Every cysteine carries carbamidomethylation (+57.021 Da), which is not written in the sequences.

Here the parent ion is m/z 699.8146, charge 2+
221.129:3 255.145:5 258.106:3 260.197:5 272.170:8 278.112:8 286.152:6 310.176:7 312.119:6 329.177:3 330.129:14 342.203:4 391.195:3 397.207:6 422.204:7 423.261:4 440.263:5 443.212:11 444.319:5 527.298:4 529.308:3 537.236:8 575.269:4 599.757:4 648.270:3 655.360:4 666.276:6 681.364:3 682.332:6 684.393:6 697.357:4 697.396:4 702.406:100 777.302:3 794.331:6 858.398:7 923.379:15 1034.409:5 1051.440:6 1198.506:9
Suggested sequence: VTFQEQEN(+0.98)GMSK - 0.98
PTMs: deamidation on N8 | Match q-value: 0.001 | Observed mass: 1397.615 Da
Fragment assignments:
  422.20 y(4)
  537.24 y(5)
  599.76 y(10)^2+
  648.27 y(6)-H2O
  666.28 y(6)
  777.30 y(7)-NH3
  794.33 y(7)
  923.38 y(8)
  1034.41 y(9)-NH3
  1051.44 y(9)
  1198.51 y(10)

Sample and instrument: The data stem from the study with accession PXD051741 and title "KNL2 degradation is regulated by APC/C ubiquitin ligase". Species sampled: Arabidopsis thaliana. Recorded for this sample: extract: IgG bead affinity purification, in-gel tryptic digest. The sample was digested using trypsin. Mass spectrometer: maXis.